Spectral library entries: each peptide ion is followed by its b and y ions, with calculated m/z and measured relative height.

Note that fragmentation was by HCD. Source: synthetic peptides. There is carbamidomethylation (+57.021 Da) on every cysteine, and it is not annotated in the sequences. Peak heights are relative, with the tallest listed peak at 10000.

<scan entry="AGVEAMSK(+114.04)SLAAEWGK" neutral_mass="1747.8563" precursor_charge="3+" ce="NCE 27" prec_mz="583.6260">
<peak_mz>129.07 147.11 204.13 228.13 357.18 390.21 428.21 519.26 552.30 559.25 590.29 595.81 646.29 661.33 696.85 761.37 774.41 810.91 839.42 861.45 975.46 1190.62</peak_mz>
<I>1200 1500 1100 1600 1500 2100 1000 1600 1000 1000 4099 2900 300 10000 2700 3701 1899 900 900 3701 800 600</I>
<assignment>"b2" "y1" "y2" "b3" "b4" "y3" "b5" "y4" "y9^2+" "b6" "y5" "y10^2+" "b7" "y6" "y12^2+" "y13^2+" "y7" "y14^2+" "y15^2+" "y8" "b9" "y10"</assignment>
</scan>

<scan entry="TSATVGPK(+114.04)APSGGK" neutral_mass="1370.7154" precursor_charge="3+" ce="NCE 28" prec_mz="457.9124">
<peak_mz>131.08 147.11 189.09 204.13 223.12 258.64 260.12 261.16 348.19 361.17 379.71 428.24 445.24 456.75 460.24 506.28 516.28 556.81 592.33 635.84 758.42 855.47 912.49 1011.56</peak_mz>
<I>200 200 3201 300 1400 200 900 800 800 700 200 7598 7202 10000 300 3501 4099 1400 3101 1500 600 1500 2900 400</I>
<assignment>"y3^2+" "y1" "b2" "y2" "y5^2+" "y6^2+" "b3" "y3" "y4" "b4" "y7^2+" "y8^2+" "y5" "y9^2+" "b5" "y10^2+" "y6" "y11^2+" "y12^2+" "y13^2+" "y7" "y8" "y9" "y10"</assignment>
</scan>

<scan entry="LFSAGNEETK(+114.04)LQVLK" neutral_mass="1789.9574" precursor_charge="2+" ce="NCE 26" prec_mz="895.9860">
<peak_mz>147.11 260.20 261.16 348.19 359.27 419.23 487.32 590.29 600.41 658.36 686.88 719.34 722.39 765.91 822.93 839.44 842.55 848.38 943.59 1072.64 1191.56 1201.68 1304.65 1315.72 1372.74 1432.71 1443.78 1530.81 1531.78</peak_mz>
<I>1200 2300 2200 1300 1700 400 2500 500 1700 500 1700 900 2900 10000 500 3799 1100 400 2100 3401 900 2000 700 1500 3601 500 900 2000 1899</I>
<assignment>"y1" "y2" "b2" "b3" "y3" "b4" "y4" "b6" "y5" "y10^2+" "y11^2+" "b7" "y12^2+" "y13^2+" "b14^2+" "y14^2+" "y6" "b8" "y7" "y8" "b10" "y9" "b11" "y10" "y11" "b12" "y12" "y13" "b13"</assignment>
</scan>

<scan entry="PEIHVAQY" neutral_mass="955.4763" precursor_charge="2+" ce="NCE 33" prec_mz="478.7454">
<peak_mz>182.08 227.10 239.13 288.66 310.14 324.18 340.19 388.21 477.25 576.31 617.30 647.35 730.39 775.41</peak_mz>
<I>7998 2100 1100 2600 700 2000 900 1200 10000 3201 300 3701 300 900</I>
<assignment>"y1" "b2" "b4^2+" "b5^2+" "y2" "b6^2+" "b3" "b7^2+" "b4" "b5" "y5" "b6" "y6" "b7"</assignment>
</scan>

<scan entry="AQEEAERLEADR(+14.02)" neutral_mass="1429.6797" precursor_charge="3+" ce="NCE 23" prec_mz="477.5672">
<peak_mz>189.13 200.10 329.15 375.20 387.22 451.74 487.26 504.24 551.78 616.30 680.33</peak_mz>
<I>200 1500 200 200 200 300 800 100 1700 10000 300</I>
<assignment>"y1" "b2" "b3" "y3" "y6^2+" "y7^2+" "y8^2+" "y4" "y9^2+" "y10^2+" "y11^2+"</assignment>
</scan>

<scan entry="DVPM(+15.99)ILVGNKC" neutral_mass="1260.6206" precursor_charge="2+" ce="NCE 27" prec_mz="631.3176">
<peak_mz>179.05 215.10 307.14 478.21 524.27 572.27 577.28 685.36 690.36 803.44 950.48 1047.53</peak_mz>
<I>500 300 200 800 10000 100 600 100 500 400 100 600</I>
<assignment>"y1" "b2" "y2" "y4" "y9^2+" "b5" "y5" "b6" "y6" "y7" "y8" "y9"</assignment>
</scan>

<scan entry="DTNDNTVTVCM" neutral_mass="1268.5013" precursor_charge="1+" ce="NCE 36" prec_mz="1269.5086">
<peak_mz>217.08 310.09 331.12 409.16 446.15 560.19 609.27 661.24 710.32 760.31 861.36</peak_mz>
<I>3022 10000 6978 1511 8022 3721 1395 9067 349 1744 930</I>
<assignment>"b2" "y2" "b3" "y3" "b4" "b5" "y5" "b6" "y6" "b7" "b8"</assignment>
</scan>

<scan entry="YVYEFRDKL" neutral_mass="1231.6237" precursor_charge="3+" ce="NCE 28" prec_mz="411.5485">
<peak_mz>132.10 260.20 263.14 339.70 375.22 404.22 429.71 485.75 531.32 535.29 678.39 807.44 858.41 970.50</peak_mz>
<I>986 704 2253 986 141 1127 845 10000 704 2394 6196 6338 563 1831</I>
<assignment>"y1" "y2" "b2" "y5^2+" "y3" "y6^2+" "b6^2+" "y7^2+" "y4" "y8^2+" "y5" "y6" "b6" "y7"</assignment>
</scan>

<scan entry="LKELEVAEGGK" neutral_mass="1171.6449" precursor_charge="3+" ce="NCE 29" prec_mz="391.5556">
<peak_mz>147.11 204.13 231.12 242.19 261.16 307.18 371.23 390.20 461.24 484.31 530.29 560.30 613.36 689.35 712.42</peak_mz>
<I>3301 2400 400 1100 8999 700 1200 4900 10000 1100 500 2900 2800 600 1100</I>
<assignment>"y1" "y2" "y5^2+" "b2" "y3" "b5^2+" "b3" "y4" "y5" "b4" "y10^2+" "y6" "b5" "y7" "b6"</assignment>
</scan>

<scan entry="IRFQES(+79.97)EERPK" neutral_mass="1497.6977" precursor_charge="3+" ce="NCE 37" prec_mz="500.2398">
<peak_mz>147.11 244.17 265.16 270.19 273.16 400.27 417.26 529.31 545.32 658.35 674.36</peak_mz>
<I>3301 5098 1400 8501 500 4299 3899 10000 9502 1600 2300</I>
<assignment>"y1" "y2" "y4^2+" "b2" "b4^2+" "y3" "b3" "y4" "b4" "y5" "b5"</assignment>
</scan>

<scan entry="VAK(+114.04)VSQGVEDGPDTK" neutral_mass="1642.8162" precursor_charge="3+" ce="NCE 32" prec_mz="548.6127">
<peak_mz>147.11 171.11 230.62 248.16 259.13 300.18 363.19 364.21 392.72 413.25 460.24 512.32 517.26 599.35 632.29 727.41 737.36 761.33 772.88 784.43 860.40 883.50 917.42 1132.51 1231.58</peak_mz>
<I>1700 1899 300 3401 400 200 600 200 600 2900 1899 1300 7402 600 5698 400 700 10000 600 4199 1500 400 3899 1801 700</I>
<assignment>"y1" "b2" "y4^2+" "y2" "y5^2+" "b5^2+" "y3" "b6^2+" "b7^2+" "b3" "y4" "b4" "y5" "b5" "y6" "b6" "y13^2+" "y7" "y14^2+" "b7" "y8" "b8" "y9" "y11" "y12"</assignment>
</scan>

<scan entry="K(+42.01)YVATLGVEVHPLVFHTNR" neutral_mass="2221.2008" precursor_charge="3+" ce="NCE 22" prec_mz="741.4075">
<peak_mz>334.18 433.24 492.27 504.28 605.33 610.34 620.34 674.86 718.41 724.39 752.90 809.45 859.97 874.50 886.49 895.49 945.02 983.54 1026.55</peak_mz>
<I>3301 3501 300 300 300 300 900 700 800 900 4500 2000 3799 300 300 9702 10000 1100 1100</I>
<assignment>"b2" "b3" "y8^2+" "b4" "b5" "y10^2+" "b11^2+" "y11^2+" "b6" "y12^2+" "y13^2+" "y14^2+" "y15^2+" "b8" "y7" "y16^2+" "y17^2+" "y8" "y18^2+"</assignment>
</scan>

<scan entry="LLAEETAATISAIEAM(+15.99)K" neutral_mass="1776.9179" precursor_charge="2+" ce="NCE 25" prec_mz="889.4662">
<peak_mz>147.11 227.18 294.15 298.21 365.19 427.26 494.23 556.30 607.31 657.35 676.34 678.35 728.38 740.86 765.38 776.38 799.42 832.92 878.47 900.47 979.51 1013.55 1050.55 1100.58 1121.59 1171.62 1222.63 1284.70 1351.68 1413.75 1480.72 1551.76</peak_mz>
<I>600 4399 1400 2500 2700 2400 5098 2400 2200 2000 200 3000 3000 400 9399 800 2300 200 5200 1400 8799 600 10000 400 6001 200 5801 300 3201 100 1600 1801</I>
<assignment>"y1" "b2" "y2" "b3" "y3" "b4" "y4" "b5" "y5" "b6" "y13^2+" "y6" "b7" "y14^2+" "y7" "y15^2+" "b8" "y16^2+" "y8" "b9" "y9" "b10" "y10" "b11" "y11" "b12" "y12" "b13" "y13" "b14" "y14" "y15"</assignment>
</scan>

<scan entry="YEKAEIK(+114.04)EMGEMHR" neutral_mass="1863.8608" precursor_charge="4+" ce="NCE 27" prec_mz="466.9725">
<peak_mz>156.59 175.12 222.11 293.11 312.18 315.14 377.84 380.67 415.53 443.22 445.19 492.25 524.93 566.26 567.94 572.26 621.29 622.80 629.28 687.32 722.84 734.37 760.32 889.37</peak_mz>
<I>600 2300 2700 2100 4299 2100 1200 2500 1600 6201 2400 900 5098 4500 3501 2400 3799 1801 10000 1200 3301 2500 3301 1400</I>
<assignment>"y2^2+" "y1" "y3^2+" "b2" "y2" "y5^2+" "y8^3+" "y6^2+" "y9^3+" "y3" "y7^2+" "b4" "y12^3+" "y8^2+" "y13^3+" "y4" "b5" "y9^2+" "y5" "y10^2+" "y11^2+" "b6" "y6" "y7"</assignment>
</scan>